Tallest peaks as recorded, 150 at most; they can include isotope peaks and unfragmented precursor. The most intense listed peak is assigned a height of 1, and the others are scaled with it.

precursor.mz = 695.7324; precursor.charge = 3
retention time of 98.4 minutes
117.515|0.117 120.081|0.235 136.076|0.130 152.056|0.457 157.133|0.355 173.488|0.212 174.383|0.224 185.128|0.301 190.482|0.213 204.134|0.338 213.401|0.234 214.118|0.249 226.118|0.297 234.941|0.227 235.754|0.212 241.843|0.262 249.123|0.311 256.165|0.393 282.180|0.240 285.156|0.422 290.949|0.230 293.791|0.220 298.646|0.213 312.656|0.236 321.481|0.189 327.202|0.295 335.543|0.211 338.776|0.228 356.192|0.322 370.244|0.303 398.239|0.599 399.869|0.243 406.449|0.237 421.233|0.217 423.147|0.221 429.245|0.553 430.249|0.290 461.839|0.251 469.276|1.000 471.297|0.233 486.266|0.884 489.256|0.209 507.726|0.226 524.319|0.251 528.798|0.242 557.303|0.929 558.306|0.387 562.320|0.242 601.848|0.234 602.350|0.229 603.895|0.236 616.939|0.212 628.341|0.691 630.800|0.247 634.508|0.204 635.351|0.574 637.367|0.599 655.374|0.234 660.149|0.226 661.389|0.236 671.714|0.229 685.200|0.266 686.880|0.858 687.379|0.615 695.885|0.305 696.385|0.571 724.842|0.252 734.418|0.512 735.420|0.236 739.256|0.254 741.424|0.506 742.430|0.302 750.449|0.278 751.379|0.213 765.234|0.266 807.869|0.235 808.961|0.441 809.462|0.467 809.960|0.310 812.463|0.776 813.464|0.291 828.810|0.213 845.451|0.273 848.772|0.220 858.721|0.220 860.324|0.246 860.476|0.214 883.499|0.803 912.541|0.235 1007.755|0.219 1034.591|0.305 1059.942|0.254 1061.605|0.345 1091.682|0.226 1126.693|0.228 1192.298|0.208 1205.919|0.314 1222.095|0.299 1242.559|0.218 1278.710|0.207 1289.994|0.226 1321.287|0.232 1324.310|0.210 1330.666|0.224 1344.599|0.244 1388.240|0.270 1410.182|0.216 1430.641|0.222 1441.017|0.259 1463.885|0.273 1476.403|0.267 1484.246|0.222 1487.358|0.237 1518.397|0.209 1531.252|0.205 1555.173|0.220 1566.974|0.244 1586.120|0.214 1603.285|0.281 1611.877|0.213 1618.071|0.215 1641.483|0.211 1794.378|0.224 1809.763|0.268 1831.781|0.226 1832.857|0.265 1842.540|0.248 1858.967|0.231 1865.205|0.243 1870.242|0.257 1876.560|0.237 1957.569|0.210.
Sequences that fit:
1. LAAAAAPALGPAQVAALAAGPQGK | secure
PTMs: none
Calculated mass: 2084.1742 Da
Error: +0.5 ppm
Share of listed intensity explained: 34%
From protein: Acyl-coenzyme A oxidase (CHLRE_11g467350v5, A0A2K3D821)
Location: 471-494
Residues the ladder does not order: L1-A2, P7-A8, P11-V14, P21-Q22, G23-K24
Ions assigned: 204.134 y2+, 429.245 y4+, 486.266 y5+, 557.303 y6+, 628.341 y7+, 741.424 y8+, 812.463 y9+, 883.499 y10+, 1278.710 y14+, 808.961 y18++, 185.128 b2+, 256.165 b3+, 327.202 b4+, 398.239 b5+, 469.276 b6+, 637.367 b8+, 750.449 b9+, 157.133 a2+, 370.244 a5+, 214.118 internal AAA, 226.118 internal GPA, 282.180 internal PAL, 285.156 internal AAAA, 430.249 y4+ 13C, 558.306 y6+ 13C, 742.430 y8+ 13C, 809.462 y18++ 13C, 809.960 y18++ 13C2, 813.464 y9+ 13C

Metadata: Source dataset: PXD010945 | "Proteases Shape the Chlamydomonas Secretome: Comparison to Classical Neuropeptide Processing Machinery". The sample was sourced from Chlamydomonas reinhardtii. Recorded for this sample: material: soluble secretome of mating gametes; extract: SDS-PAGE gel slice, tryptic digest. The proteins underwent trypsin digestion. Instrument = Orbitrap Fusion.